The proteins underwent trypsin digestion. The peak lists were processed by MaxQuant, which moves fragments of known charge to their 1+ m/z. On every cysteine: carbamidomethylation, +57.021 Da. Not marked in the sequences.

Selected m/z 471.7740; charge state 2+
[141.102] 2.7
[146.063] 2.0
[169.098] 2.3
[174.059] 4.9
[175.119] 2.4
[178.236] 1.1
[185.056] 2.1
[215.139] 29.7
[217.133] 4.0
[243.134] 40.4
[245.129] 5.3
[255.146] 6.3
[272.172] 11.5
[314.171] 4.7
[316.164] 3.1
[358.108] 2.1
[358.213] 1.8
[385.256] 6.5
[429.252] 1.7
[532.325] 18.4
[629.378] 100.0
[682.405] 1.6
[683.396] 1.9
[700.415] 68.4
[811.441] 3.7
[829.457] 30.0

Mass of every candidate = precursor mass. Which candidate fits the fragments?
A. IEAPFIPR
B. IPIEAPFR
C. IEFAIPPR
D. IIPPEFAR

Answer: A
The b and y ions that match come to 9 for A, 2 for B, 5 for C and 2 for D.

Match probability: 0.99
Interpreted peaks: 175.119 is y1, 272.172 is y2, 385.256 is y3, 532.325 is y4, 629.378 is y5, 700.415 is y6, 829.457 is y7, 243.134 is b2, 314.171 is b3, 255.146 is y2-NH3, 811.441 is y7-H2O, 215.139 is a2, 141.102 is int(AP-CO), 169.098 is int(AP), 217.133 is int(PF-CO), 245.129 is int(PF), 316.164 is int(APF), 358.213 is int(PFI), 429.252 is int(APFI)